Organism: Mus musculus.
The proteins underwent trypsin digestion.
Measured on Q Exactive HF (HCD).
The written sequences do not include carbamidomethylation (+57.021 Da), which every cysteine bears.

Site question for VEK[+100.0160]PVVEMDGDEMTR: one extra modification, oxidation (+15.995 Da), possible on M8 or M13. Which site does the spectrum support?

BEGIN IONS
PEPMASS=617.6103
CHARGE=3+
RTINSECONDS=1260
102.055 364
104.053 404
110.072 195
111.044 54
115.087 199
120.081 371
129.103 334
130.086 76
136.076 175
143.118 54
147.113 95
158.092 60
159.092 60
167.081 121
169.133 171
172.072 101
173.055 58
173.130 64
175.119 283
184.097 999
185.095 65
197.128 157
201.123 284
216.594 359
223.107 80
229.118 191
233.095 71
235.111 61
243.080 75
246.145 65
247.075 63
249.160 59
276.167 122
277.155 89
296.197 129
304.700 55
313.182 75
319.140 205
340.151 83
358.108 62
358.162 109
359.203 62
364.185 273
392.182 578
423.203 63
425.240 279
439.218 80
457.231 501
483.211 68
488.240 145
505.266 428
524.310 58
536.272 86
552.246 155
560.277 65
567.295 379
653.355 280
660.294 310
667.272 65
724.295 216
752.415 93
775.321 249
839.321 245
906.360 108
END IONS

VEK[+100.0160]PVVEMDGDEM[+15.9949]TR, with M13 as the site. A fit to y4 at 552.246, y6 at 724.295 and y7 at 839.321 is obtained with M13 and not with M8.

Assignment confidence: very strong
Explained peaks:
102.055	imm. E
104.053	imm. M
158.092	y1-NH3
175.119	y1
201.123	a2
229.118	b2
276.167	y2
296.197	PVV internal
359.203	y3-CH4SO
423.203	y3
425.240	K[+100.0160]PV internal
439.218	b3-H2O
457.231	b3
524.310	K[+100.0160]PVV internal
536.272	b4-H2O
552.246	y4
653.355	b5
660.294	y6-CH4SO
667.272	y5
724.295	y6
752.415	b6
775.321	y7-CH4SO
839.321	y7
906.360	y8-CH4SO